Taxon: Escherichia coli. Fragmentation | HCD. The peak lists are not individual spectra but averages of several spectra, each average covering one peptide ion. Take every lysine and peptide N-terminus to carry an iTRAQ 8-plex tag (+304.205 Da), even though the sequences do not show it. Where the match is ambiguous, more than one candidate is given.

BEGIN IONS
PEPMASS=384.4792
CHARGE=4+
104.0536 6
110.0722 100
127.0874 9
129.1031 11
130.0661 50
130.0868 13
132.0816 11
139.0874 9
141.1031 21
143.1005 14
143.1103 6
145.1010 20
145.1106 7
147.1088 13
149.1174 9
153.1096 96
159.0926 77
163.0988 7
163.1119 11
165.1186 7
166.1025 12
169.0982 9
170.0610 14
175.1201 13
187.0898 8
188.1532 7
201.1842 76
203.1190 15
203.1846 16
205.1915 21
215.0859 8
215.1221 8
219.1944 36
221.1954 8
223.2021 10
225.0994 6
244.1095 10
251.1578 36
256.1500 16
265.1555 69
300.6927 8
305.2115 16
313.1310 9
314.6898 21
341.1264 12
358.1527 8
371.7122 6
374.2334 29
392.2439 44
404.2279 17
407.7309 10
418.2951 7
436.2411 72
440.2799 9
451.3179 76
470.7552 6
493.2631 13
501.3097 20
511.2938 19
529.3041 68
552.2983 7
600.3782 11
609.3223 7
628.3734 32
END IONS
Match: SHVWGNVK
ID confidence: 0.99
Modifications: only the fixed ones; Theoretical neutral mass: 1533.8877 Da; Share of listed intensity explained: 48%; Bond coverage: 7 of 7; Protein match: 3-oxoacyl-[acyl-carrier-protein] synthase 1 (fabB, P0A953); Location: 46-53; Protein's organism: Escherichia coli; Order not fixed by the main ion series: none
Interpreted peaks:
110.0722 H immonium
159.0926 W immonium
244.1095 int. WG
256.1500 b2-H2O(2+)
265.1555 b2(2+)
305.2115 cleaved tag
314.6898 b3(2+)
358.1527 int. WGN
392.2439 b1
407.7309 b4(2+)
436.2411 b5(2+)
451.3179 y1
493.2631 b6(2+)
501.3097 a2
511.2938 b2-H2O
529.3041 b2
600.3782 a3
628.3734 b3